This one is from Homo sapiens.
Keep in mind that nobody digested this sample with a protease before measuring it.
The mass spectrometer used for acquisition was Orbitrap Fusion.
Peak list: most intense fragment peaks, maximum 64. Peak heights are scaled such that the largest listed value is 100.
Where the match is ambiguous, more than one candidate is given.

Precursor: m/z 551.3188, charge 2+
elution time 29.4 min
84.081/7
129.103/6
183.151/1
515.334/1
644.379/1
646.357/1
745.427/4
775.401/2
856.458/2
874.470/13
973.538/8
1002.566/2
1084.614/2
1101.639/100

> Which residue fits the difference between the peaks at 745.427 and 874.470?
For a gap of 129.043, the match is glutamate (E), with residue mass 129.043.

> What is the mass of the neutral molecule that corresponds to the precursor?
A neutral mass of 1100.623 Da follows from (m/z − 1.00728) × 2.

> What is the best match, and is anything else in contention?
1) KVETEIQRV	very strong, 99%

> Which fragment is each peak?
84.081 (immonium K-NH3), 515.334 (y4), 644.379 (y5), 745.427 (y6), 856.458 (y7-H2O), 874.470 (y7), 973.538 (y8), 1101.639 (parent)

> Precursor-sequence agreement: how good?
Taking 551.3168 as the calculated m/z, the error equals +3.7 ppm.